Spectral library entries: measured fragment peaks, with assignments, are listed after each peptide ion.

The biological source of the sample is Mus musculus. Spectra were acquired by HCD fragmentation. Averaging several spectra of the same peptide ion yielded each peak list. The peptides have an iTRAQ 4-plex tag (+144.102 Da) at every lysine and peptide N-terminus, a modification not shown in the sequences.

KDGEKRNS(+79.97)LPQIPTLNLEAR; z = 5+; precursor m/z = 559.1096
ion at 158.0922, 11 [y1-NH3] / ion at 163.1197, 35
ion at 171.1127, 20 [int(PT-CO)] / ion at 175.1189, 27 [y1]
ion at 181.0971, 23 [int(PT-H2O)] / ion at 199.1077, 17 [int(PT)]
ion at 226.1185, 23 [int(PQ)] / ion at 228.1340, 12 [int(LN)]
ion at 246.1559, 60 [y2] / ion at 291.2152, 12
ion at 294.1804, 9 / ion at 315.2155, 10
ion at 325.6902, 15 / ion at 350.1693, 14
ion at 361.4667, 17 / ion at 361.7181, 13
ion at 362.2523, 18 / ion at 375.1981, 44 [y3]
ion at 404.2453, 16 / ion at 410.7456, 12
ion at 417.7443, 13 / ion at 435.2378, 13
ion at 442.2378, 14 / ion at 442.4900, 10
ion at 443.9255, 34 / ion at 457.2581, 20 [y8^2+]
ion at 472.2898, 16 / ion at 481.6202, 73
ion at 488.2829, 42 [y4] / ion at 495.6204, 30
ion at 513.9705, 16 / ion at 519.6476, 21
ion at 525.9521, 18 / ion at 526.9750, 13
ion at 532.3368, 23 [b2] / ion at 547.3263, 36
ion at 552.3057, 17 / ion at 553.3216, 11
ion at 556.3225, 16 / ion at 556.6569, 94
ion at 579.9846, 41 / ion at 584.3559, 9
ion at 585.0216, 19 / ion at 585.2902, 11
ion at 588.6492, 11 / ion at 589.3161, 99 [b11^3+]
ion at 594.3517, 17 / ion at 602.3256, 100 [y5]
ion at 613.2920, 14 / ion at 617.6772, 20
ion at 627.0110, 16 [b12^3+] / ion at 650.3726, 29
ion at 665.3851, 24 [b8-H3PO4^2+] / ion at 715.4097, 41 [y6]
ion at 718.4078, 10 / ion at 721.9257, 46 [b9-H3PO4^2+]
ion at 816.4573, 28 [y7] / ion at 826.4455, 14
ion at 834.4835, 42 [b11-H3PO4^2+] / ion at 883.4699, 21 [b11^2+]
ion at 891.0236, 10 [b12-H3PO4^2+] / ion at 895.5014, 17 [y8-H2O]
ion at 896.4884, 18 [y8-NH3] / ion at 913.5110, 47 [y8]
Confidence: firm, 99%